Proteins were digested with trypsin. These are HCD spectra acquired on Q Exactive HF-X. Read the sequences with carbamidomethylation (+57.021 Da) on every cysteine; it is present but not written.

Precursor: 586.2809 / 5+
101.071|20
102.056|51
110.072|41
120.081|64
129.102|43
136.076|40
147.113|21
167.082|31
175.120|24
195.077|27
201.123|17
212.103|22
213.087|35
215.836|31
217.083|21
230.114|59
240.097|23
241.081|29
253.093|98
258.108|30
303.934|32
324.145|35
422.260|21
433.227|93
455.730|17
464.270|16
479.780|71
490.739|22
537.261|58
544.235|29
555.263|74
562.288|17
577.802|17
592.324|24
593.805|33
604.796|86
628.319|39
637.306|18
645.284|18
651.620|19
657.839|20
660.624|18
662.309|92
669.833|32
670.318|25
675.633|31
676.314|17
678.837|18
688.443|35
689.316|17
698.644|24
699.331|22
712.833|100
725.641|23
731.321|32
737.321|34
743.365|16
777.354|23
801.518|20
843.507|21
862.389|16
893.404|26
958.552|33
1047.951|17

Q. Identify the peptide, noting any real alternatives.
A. {"DHPVIHPNYLSTETDVEDFRQCVR": 0.99}

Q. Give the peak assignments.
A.
mz,ion
101.071,Q immonium
102.056,E immonium
110.072,H immonium
120.081,F immonium
136.076,Y immonium
175.120,y1
201.123,internal LS
212.103,internal PN
217.083,internal TD
253.093,b2
433.227,y6(2+)
455.730,b8(2+)
490.739,y7(2+)
537.261,b9(2+)
555.263,y8(2+)
593.805,b10(2+)
604.796,y9(2+)
628.319,b11-H2O(2+)
662.309,y10(2+)
678.837,b12-H2O(2+)
712.833,y11(2+)
743.365,b13-H2O(2+)
777.354,y12(2+)
862.389,y14-H2O(2+)

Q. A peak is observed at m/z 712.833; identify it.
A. What appears at m/z 712.833 is y11(2+), namely the last 11 residues (TDVEDFRQCVR), charge 2+.

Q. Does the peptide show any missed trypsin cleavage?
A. 1 missed, following R20.